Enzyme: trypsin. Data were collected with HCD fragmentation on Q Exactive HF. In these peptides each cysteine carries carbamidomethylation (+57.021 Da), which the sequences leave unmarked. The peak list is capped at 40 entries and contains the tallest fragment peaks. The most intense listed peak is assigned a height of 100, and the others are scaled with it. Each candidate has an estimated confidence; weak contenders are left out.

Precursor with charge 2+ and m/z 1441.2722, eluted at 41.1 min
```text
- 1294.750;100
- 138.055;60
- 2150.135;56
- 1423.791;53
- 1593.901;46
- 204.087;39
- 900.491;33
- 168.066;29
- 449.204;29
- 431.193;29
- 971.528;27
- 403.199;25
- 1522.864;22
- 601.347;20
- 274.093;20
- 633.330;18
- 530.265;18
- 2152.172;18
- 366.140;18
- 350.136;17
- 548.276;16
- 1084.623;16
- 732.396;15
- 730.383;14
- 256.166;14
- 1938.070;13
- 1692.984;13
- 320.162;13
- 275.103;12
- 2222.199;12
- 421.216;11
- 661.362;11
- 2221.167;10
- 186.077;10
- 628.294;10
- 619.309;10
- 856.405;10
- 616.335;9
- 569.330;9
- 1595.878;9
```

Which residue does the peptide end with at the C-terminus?
Arginine, written R.

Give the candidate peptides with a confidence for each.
{"EYGVVLAPDGSTVAVEPLLAGLEAGLQGR": "very high"}

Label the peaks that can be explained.
| m/z | ion |
|---|---|
| 1294.750 | y13 |
| 2150.135 | y22 |
| 1423.791 | y14 |
| 1593.901 | y16 |
| 900.491 | y9 |
| 449.204 | b4 |
| 431.193 | b4-H2O |
| 971.528 | y10 |
| 1522.864 | y15 |
| 601.347 | y6 |
| 530.265 | b5-H2O |
| 2152.172 | b22 |
| 350.136 | b3 |
| 548.276 | b5 |
| 1084.623 | y11 |
| 732.396 | b7 |
| 730.383 | y7 |
| 256.166 | internal GVV |
| 1938.070 | y20 |
| 1692.984 | y17 |
| 320.162 | internal YGV |
| 275.103 | b2-H2O |
| 661.362 | b6 |
| 2221.167 | y23 |

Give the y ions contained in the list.
y6, y7, y9, y10, y11, y13, y14, y15, y16, y17, y20, y22 and y23.

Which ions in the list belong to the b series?
b3, b4, b5, b6, b7 and b22.

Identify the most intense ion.
m/z 1294.750, ion y13, the last 13 residues (PLLAGLEAGLQGR), charge 1+.